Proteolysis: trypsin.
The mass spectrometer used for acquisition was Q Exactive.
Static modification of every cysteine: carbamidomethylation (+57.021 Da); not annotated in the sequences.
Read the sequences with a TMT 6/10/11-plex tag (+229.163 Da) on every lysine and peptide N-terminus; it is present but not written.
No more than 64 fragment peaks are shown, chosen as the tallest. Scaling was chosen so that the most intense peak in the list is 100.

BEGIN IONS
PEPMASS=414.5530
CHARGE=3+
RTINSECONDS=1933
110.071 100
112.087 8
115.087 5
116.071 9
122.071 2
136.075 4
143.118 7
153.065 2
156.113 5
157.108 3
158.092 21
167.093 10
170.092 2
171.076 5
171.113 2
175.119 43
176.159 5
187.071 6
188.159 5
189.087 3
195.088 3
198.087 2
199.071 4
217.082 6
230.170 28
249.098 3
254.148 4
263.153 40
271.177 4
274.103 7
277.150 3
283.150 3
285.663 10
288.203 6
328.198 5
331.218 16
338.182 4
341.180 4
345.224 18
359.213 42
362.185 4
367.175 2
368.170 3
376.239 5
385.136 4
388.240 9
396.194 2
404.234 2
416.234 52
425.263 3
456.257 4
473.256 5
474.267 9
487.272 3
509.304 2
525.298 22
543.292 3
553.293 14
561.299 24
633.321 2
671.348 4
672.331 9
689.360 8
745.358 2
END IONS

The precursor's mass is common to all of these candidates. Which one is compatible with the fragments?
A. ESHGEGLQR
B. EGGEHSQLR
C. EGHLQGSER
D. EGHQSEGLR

Answer: D
b and y ions with a match: 2 for A, 5 for B, 6 for C and 11 for D.

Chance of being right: 0.99
Peak labels:
175.119 → y1
288.203 → y2
345.224 → y3
474.267 → y4
561.299 → y5
689.360 → y6
359.213 → b1
416.234 → b2
553.293 → b3
277.150 → b3++
341.180 → b4++
157.108 → y1-H2O
158.092 → y1-NH3
271.177 → y2-NH3
328.198 → y3-NH3
456.257 → y4-H2O
543.292 → y5-H2O
671.348 → y6-H2O
672.331 → y6-NH3
331.218 → a1
388.240 → a2
525.298 → a3
143.118 → int GL-CO
167.093 → int GH-CO
171.113 → int GL
187.071 → int EG
189.087 → int SE-CO
195.088 → int GH
199.071 → int SE-H2O
217.082 → int SE
274.103 → int SEG
110.071 → imm H
112.087 → imm R-NH3
230.170 → intact tag